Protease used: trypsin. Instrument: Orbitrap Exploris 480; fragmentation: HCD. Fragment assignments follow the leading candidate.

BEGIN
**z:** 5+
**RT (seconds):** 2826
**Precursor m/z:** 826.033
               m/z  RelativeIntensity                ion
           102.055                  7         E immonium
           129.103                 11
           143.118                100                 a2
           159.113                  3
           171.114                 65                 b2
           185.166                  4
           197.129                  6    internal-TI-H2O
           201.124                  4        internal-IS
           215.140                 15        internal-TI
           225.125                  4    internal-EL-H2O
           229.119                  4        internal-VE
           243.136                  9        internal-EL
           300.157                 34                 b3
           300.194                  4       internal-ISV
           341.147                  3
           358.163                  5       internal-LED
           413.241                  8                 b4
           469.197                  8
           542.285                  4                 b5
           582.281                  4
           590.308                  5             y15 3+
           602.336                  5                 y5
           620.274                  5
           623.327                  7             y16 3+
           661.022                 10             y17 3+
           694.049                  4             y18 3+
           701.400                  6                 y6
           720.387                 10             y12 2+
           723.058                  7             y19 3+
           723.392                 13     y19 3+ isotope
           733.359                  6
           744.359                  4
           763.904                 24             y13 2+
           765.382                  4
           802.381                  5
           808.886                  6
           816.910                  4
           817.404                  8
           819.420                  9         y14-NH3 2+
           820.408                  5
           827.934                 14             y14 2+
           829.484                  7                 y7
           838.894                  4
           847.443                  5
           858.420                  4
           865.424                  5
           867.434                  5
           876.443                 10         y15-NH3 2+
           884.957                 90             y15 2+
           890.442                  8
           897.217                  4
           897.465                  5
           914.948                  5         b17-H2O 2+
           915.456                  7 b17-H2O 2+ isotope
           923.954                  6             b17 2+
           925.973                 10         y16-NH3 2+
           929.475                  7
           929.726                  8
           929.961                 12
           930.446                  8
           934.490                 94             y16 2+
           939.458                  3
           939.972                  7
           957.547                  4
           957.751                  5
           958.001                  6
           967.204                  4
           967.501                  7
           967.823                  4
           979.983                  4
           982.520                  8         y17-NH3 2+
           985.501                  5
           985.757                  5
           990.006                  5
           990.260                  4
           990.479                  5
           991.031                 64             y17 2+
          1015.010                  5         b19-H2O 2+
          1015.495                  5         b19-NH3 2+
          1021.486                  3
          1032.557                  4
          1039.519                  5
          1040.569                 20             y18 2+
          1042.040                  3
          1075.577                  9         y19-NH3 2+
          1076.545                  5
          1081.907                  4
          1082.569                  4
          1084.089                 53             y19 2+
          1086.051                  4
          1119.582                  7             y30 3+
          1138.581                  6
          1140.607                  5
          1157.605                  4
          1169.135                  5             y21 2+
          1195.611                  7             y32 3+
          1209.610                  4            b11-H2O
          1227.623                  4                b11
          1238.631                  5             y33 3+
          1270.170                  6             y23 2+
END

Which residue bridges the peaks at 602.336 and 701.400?
The difference is 99.064, which corresponds to valine (V), residue mass 99.068.

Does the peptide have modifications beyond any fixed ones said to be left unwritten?
No, nothing to report.

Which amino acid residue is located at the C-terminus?
That is arginine (R).

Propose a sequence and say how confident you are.
AVELEDLNETIKTMSDGISVLVNQSSEEHKKVLENAR
Match confidence: 99%
Alternatives: -

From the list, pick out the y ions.
y5, y6, y7, y12, y13, y14, y15, y16, y17, y18, y19, y21, y23, y30, y32 and y33.

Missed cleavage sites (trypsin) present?
n = 3; after K12, K30 and K31.

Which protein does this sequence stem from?
Phosphoserine phosphatase (MMP0542, Q6LZT1, Methanococcus maripaludis), residues 130 to 166.

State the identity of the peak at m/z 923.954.
The ion at m/z 923.954 is b17 2+, corresponding to the first 17 residues (AVELEDLNETIKTMSDG), charge 2+.